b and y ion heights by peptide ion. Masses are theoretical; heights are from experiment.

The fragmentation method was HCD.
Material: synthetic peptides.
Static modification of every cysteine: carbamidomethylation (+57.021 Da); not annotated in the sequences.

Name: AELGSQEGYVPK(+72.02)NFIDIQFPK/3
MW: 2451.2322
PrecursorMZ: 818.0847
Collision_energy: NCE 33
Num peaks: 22
147.113 31 y1
201.087 39 b2
244.166 100 y2
314.171 11 b3
371.193 15 b4
391.234 41 y3
458.225 7 b5
519.293 33 y4
586.283 7 b6
632.377 36 y5
709.888 85 y11^2+
715.326 8 b7
747.404 68 y6
772.347 19 b8
860.488 73 y7
869.464 5 y14^2+
935.411 35 b9
1007.556 35 y8
1034.479 23 b10
1121.599 81 y9
1321.715 11 y10
1418.768 60 y11

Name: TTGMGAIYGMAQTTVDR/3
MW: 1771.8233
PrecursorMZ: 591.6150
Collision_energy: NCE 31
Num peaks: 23
175.119 22 y1
203.103 5 b2
245.635 1 y4^2+
260.124 3 b3
290.146 2 y2
389.214 4 y3
391.165 1 b4
490.262 9 y4
519.223 1 b6
591.310 100 y5
627.811 1 y11^2+
632.307 2 b7
663.330 1 y12^2+
719.368 5 y6
757.361 1 y14^2+
790.405 7 y7
852.392 3 b9
921.446 1 y8
978.467 4 y9
983.432 1 b10
1054.470 1 b11
1141.531 2 y10
1513.714 1 y14

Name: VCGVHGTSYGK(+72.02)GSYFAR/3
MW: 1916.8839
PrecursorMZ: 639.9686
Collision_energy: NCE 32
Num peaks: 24
175.119 45 y1
246.156 8 y2
278.648 1 y4^2+
317.128 11 b3
350.674 4 y6^2+
393.224 11 y3
416.196 2 b4
450.732 4 y7^2+
556.288 18 y4
604.291 6 y10^2+
610.277 11 b6
643.320 22 y5
683.325 7 y12^2+
700.341 100 y6
798.356 1 b8
801.389 3 y14^2+
829.900 6 y15^2+
900.457 6 y7
909.915 1 y16^2+
957.479 21 y8
1018.441 10 b10
1120.542 3 y9
1308.622 1 y11
1365.643 3 y12

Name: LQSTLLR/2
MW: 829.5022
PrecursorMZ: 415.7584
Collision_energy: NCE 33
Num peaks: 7
175.119 34 y1
242.150 12 b2
288.203 10 y2
401.287 7 y3
502.335 11 y4
589.367 100 y5
717.425 25 y6

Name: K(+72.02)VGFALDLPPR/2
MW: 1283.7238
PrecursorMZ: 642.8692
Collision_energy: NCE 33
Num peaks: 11
175.119 90 y1
272.172 18 y2
300.192 25 b2
357.213 61 b3
369.224 60 y3
482.309 86 y4
597.336 10 y5
710.420 12 y6
781.457 20 y7
916.514 16 b8
985.547 100 y9

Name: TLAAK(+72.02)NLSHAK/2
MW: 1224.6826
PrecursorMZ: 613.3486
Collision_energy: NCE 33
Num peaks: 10
147.113 3 y1
215.139 11 b2
218.150 10 y2
357.213 36 b4
435.246 1 y7^2+
540.296 4 b10^2+
557.329 5 b5
669.368 89 y6
869.484 100 y7
1079.584 2 b10

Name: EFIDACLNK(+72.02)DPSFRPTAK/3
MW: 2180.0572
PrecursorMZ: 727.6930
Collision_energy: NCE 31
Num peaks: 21
147.113 34 y1
218.150 10 y2
277.118 34 b2
319.198 1 y3
390.202 12 b3
416.250 10 y4
452.256 16 y8^2+
505.229 8 b4
509.769 6 y9^2+
572.352 8 y5
609.828 10 y10^2+
666.849 15 y11^2+
723.391 16 y12^2+
731.830 15 b12^2+
903.505 100 y8
931.941 2 b15^2+
952.980 1 y16^2+
1018.532 12 y9
1218.648 10 y10
1332.691 2 y11
1445.775 3 y12

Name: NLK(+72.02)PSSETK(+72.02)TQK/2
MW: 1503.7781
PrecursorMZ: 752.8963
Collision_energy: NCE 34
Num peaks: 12
147.113 18 y1
228.134 8 b2
376.219 5 y3
428.250 47 b3
539.275 6 y9^2+
576.335 6 y4
639.333 6 y10^2+
677.383 4 y5
893.457 8 y7
980.490 8 y8
1077.542 100 y9
1277.658 6 y10

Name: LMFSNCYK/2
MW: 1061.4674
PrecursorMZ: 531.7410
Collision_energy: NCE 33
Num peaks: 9
147.113 19 y1
245.132 15 b2
310.176 8 y2
409.679 1 y6^2+
470.207 12 y3
584.250 15 y4
671.282 35 y5
818.350 100 y6
949.391 24 y7

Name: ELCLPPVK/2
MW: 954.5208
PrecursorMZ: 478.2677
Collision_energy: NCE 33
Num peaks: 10
147.113 19 y1
220.647 1 y4^2+
243.134 4 b2
246.181 3 y2
343.234 19 y3
357.204 1 y6^2+
403.165 3 b3
440.287 100 y4
553.371 12 y5
713.401 17 y6

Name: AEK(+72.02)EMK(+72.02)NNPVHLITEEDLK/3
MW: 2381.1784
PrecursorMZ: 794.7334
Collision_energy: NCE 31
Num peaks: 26
147.113 100 y1
201.087 51 b2
260.197 90 y2
375.224 21 y3
401.203 52 b3
424.224 21 y7^2+
504.266 50 y4
530.246 31 b4
545.248 8 b8^2+
549.295 69 y9^2+
598.830 2 y10^2+
647.356 55 y11^2+
661.286 26 b5
734.357 99 y6
768.380 25 b12^2+
847.441 11 y7
861.457 36 y14^2+
926.977 42 y15^2+
960.525 17 y8
991.499 52 y16^2+
1089.488 7 b8
1091.557 11 y17^2+
1097.584 39 y9
1196.652 6 y10
1293.705 26 y11
1407.748 12 y12

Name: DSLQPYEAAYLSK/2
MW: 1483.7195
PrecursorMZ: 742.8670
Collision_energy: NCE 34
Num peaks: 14
147.113 11 y1
203.066 18 b2
234.145 14 y2
316.150 15 b3
347.229 10 y3
510.292 20 y4
521.266 3 y9^2+
581.329 11 y5
585.295 4 y10^2+
652.366 15 y6
781.409 14 y7
944.472 9 y8
1041.525 100 y9
1169.584 3 y10

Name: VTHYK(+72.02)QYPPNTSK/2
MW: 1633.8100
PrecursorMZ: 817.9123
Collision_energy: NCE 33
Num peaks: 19
147.113 6 y1
201.123 2 b2
234.145 11 y2
335.193 12 y3
338.182 34 b3
449.235 5 y4
501.246 12 b4
546.288 18 y5
643.341 100 y6
701.362 13 b5
717.854 28 y11^2+
768.378 9 y12^2+
806.404 18 y7
829.420 20 b6
934.463 8 y8
992.484 32 b7
1089.536 2 b8
1134.579 17 y9
1297.642 21 y10